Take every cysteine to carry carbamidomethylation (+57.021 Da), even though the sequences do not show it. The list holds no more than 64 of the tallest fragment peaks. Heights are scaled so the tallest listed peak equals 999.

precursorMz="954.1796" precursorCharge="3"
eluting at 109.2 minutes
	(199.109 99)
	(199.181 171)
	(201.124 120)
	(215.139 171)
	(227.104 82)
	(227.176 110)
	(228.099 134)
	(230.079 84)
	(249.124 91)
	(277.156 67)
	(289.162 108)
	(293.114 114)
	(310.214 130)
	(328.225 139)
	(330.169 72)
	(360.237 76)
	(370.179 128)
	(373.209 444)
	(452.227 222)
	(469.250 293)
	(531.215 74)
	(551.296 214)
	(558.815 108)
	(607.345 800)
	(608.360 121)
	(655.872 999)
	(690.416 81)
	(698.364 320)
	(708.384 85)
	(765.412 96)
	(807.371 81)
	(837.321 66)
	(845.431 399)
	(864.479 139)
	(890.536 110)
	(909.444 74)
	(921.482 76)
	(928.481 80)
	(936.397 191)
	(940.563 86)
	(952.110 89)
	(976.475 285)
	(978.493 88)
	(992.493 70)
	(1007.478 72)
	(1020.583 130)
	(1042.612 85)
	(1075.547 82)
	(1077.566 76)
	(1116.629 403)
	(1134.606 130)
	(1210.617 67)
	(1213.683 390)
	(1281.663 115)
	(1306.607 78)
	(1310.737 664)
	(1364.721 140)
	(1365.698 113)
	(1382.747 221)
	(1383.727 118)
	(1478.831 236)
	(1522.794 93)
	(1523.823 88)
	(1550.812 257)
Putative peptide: TIWGLHGVGVGGFTPAPPPESIVITTTR (confidence 0.99)
Modified residues: none | Elemental formula: C132H206N34O37 | Calculated mass: 2859.5283 Da | Mass error: -4.0 ppm | Matched intensity: 48% | Cleavages seen: 12 of 27 | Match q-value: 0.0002 | Precursor neutral mass: 2859.517 Da | Order taken from the database: T1-I2, W3-H6, G9-G12, P15-A16, P19-E20, S21-I22, V23-R28
Fragment annotation:
	(199.109 99) TP internal
	(199.181 171) ?
	(201.124 120) SI internal
	(215.139 171) b(2)+
	(227.104 82) PE internal
	(227.176 110) ?
	(228.099 134) ?
	(230.079 84) ?
	(249.124 91) FT internal
	(277.156 67) ?
	(289.162 108) ?
	(293.114 114) ?
	(310.214 130) ?
	(328.225 139) ?
	(330.169 72) ESI internal
	(360.237 76) ?
	(370.179 128) ?
	(373.209 444) ?
	(452.227 222) ?
	(469.250 293) ?
	(531.215 74) ?
	(551.296 214) ?
	(558.815 108) y(10)++
	(607.345 800) y(11)++
	(608.360 121) ?
	(655.872 999) y(12)++
	(690.416 81) y(6)+
	(698.364 320) ?
	(708.384 85) b(6)+
	(765.412 96) b(7)+
	(807.371 81) ?
	(837.321 66) ?
	(845.431 399) ?
	(864.479 139) b(8)+
	(890.536 110) y(8)+
	(909.444 74) ?
	(921.482 76) ?
	(928.481 80) ?
	(936.397 191) ?
	(940.563 86) ?
	(952.110 89) ?
	(976.475 285) ?
	(978.493 88) ?
	(992.493 70) ?
	(1007.478 72) ?
	(1020.583 130) ?
	(1042.612 85) ?
	(1075.547 82) ?
	(1077.566 76) ?
	(1116.629 403) y(10)+
	(1134.606 130) b(12)+
	(1210.617 67) ?
	(1213.683 390) y(11)+
	(1281.663 115) b(13)+
	(1306.607 78) ?
	(1310.737 664) y(12)+
	(1364.721 140) b(14)-H2O+
	(1365.698 113) ?
	(1382.747 221) ?
	(1383.727 118) ?
	(1478.831 236) y(14)+
	(1522.794 93) ?
	(1523.823 88) ?
	(1550.812 257) b(16)+

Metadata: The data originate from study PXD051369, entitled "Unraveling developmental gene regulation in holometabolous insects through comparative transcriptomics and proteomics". Organism: Bombyx mori. Conditions of this sample: material: whole animal; time: egg, freshly laid (white); stage: egg. The protease used was trypsin. Tandem mass spectra were obtained on Orbitrap Exploris 480 by means of HCD fragmentation.